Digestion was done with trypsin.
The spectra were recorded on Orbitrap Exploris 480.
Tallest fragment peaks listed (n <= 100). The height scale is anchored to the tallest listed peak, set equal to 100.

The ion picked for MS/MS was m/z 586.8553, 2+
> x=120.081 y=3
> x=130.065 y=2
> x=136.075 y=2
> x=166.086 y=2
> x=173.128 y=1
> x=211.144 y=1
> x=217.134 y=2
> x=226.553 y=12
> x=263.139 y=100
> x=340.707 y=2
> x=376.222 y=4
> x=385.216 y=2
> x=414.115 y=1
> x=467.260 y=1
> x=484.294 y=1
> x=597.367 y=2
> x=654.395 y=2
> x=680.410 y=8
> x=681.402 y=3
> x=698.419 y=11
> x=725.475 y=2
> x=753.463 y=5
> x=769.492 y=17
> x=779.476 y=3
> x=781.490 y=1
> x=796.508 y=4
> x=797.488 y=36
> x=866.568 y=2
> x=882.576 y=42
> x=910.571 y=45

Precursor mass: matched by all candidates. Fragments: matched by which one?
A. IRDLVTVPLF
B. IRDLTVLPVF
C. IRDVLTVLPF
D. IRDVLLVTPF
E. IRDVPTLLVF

Choice C (IRDVLTVLPF). Matches among the b and y ions: 6 for A, 3 for B, 8 for C, 6 for D and 3 for E.

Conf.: 99%
Fragment annotation: 120.08 is immonium F; 166.09 is y1; 211.14 is internal-LP; 263.14 is y2; 340.71 is b6-H2O++; 376.22 is y3; 385.22 is b3; 467.26 is b4-NH3; 597.37 is b5; 680.41 is b6-H2O; 698.42 is b6; 769.49 is a7; 779.48 is b7-H2O; 797.49 is b7; 882.58 is a8; 910.57 is b8